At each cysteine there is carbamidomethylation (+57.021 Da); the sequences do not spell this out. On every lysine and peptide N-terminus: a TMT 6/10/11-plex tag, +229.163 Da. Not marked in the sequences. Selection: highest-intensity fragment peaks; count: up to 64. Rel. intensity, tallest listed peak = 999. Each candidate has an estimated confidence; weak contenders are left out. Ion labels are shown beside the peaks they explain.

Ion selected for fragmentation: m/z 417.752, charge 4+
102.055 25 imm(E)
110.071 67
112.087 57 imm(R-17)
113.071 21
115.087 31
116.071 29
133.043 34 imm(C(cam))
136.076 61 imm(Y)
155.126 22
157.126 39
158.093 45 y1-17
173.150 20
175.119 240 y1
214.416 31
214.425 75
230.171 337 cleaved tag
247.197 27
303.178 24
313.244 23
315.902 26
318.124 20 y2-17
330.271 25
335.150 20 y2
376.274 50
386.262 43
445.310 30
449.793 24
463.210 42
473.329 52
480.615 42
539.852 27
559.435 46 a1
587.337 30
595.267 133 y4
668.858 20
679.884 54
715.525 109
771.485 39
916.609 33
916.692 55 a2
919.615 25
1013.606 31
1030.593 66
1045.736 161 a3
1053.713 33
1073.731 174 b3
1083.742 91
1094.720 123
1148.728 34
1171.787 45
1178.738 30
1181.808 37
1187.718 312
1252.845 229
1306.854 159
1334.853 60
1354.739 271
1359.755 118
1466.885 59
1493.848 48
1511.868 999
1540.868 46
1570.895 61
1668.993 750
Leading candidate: KKEPYCR (high)
Modifications: only the fixed ones
Protein match: L-2-hydroxyglutarate dehydrogenase, mitochondrial (L2HGDH, Q9H9P8)
Species: Homo sapiens
Order taken from the database: K1-E3, P4-Y5

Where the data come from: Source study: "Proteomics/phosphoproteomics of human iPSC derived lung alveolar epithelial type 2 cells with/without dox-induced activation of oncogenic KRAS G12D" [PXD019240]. Sample: Homo sapiens. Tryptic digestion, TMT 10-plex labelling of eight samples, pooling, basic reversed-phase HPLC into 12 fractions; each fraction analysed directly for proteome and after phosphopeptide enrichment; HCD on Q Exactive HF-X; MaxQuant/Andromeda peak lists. Sample details: strain: iPSC line with NKX2-1 GFP and SFTPC tdTomato reporters; material: iPSC-derived alveolar epithelial type 2 cells; genotype: doxycycline-inducible KRAS G12D in AAVS1; extract: whole proteome; tmt mix: doxycycline vs vehicle. Cleavage enzyme: trypsin. Acquired on Q Exactive HF-X. These are deconvoluted peaks, so an ion of higher charge, the precursor included, can appear at its 1+ m/z.